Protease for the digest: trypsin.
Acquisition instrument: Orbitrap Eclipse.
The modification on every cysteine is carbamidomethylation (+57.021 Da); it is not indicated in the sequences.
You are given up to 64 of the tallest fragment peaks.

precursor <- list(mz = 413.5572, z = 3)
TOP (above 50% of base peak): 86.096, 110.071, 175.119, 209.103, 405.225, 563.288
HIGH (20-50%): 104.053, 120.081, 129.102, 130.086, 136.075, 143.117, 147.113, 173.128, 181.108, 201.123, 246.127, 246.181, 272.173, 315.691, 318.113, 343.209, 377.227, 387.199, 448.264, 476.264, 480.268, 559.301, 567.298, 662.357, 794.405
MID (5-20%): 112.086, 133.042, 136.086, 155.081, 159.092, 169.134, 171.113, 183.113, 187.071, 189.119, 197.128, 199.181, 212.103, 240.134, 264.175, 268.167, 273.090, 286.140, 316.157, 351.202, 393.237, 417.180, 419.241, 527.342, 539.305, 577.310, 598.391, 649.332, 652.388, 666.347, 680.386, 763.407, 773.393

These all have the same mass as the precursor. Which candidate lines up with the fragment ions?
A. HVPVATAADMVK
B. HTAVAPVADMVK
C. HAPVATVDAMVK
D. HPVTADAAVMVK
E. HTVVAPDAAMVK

Result: C, HAPVATVDAMVK. Totals of matched b and y ions: 4 for A, 6 for B, 11 for C, 3 for D and 4 for E.

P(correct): 99%
Fragment annotation: imm. M (104.053), imm. H (110.071), y1-H2O (129.102), y1-NH3 (130.086), y1 (147.113), a2 (181.108), b2 (209.103), y2 (246.181), internal-APV (268.167), internal-VDA (286.140), internal-DAM (318.113), y3 (377.227), b8-H2O^2+ (387.199), b4 (405.225), internal-VDAM (417.180), y4 (448.264), b5 (476.264), b6-H2O (559.301), y5 (563.288), b6 (577.310), y6 (662.357), y7 (763.407), b8-H2O (773.393)